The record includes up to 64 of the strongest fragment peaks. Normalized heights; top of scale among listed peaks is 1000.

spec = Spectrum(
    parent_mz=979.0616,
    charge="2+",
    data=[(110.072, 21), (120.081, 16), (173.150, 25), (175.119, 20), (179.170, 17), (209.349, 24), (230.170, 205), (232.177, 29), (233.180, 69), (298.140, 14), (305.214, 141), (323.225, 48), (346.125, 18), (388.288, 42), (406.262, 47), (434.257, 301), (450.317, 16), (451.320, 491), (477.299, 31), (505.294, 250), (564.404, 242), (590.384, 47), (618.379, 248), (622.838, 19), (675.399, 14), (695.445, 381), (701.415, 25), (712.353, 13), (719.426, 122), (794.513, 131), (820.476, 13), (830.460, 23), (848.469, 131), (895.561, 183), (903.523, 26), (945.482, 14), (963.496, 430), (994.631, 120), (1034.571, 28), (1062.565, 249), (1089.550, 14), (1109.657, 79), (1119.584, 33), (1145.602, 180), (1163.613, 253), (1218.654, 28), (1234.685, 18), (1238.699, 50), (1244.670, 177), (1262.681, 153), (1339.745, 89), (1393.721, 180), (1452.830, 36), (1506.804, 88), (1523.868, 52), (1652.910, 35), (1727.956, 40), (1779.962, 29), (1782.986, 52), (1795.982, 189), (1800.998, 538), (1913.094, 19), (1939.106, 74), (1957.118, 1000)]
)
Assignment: [TMTpro]-EALTEDVTVMIK[TMTpro]
Reliability: 0.99
Modifications: a TMTpro tag on the N-terminus and a TMTpro tag on K12; Calculated mass: 1956.1099 Da; Share of listed intensity explained: 78%; Bonds covered: 11 of 11; Organism: Python bivittatus; Observed mass: 1956.109 Da; Order not fixed by the main ion series: none
Annotated peaks: tag ion at 305.21, internal TED at 346.13, a1 at 406.26, b1 at 434.26, y1 at 451.32, a2 at 477.30, b2 at 505.29, y2 at 564.40, a3 at 590.38, b3 at 618.38, y3 at 695.45, b4-H2O at 701.42, b4 at 719.43, y4 at 794.51, a5 at 820.48, b5-H2O at 830.46, b5 at 848.47, y5 at 895.56, b6-H2O at 945.48, b6 at 963.50, y6 at 994.63, a7 at 1034.57, b7 at 1062.57, y7 at 1109.66, b8-H2O at 1145.60, b8 at 1163.61, a9 at 1234.69, y8 at 1238.70, b9-H2O at 1244.67, b9 at 1262.68, y9 at 1339.75, b10 at 1393.72, y10 at 1452.83, b11 at 1506.80, y11 at 1523.87, p at 1957.12

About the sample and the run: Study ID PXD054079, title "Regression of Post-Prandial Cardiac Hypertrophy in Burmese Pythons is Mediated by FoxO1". The sample under study is from Python bivittatus. Conditions of this sample: material: heart ventricle tissue; mixed: pooled feeding timepoints (TMT multiplex). Protease for the digest: trypsin. These spectra were measured on Q Exactive HF-X. Peaks come from MaxQuant's processed lists, in which most multiply charged fragments are given as 1+.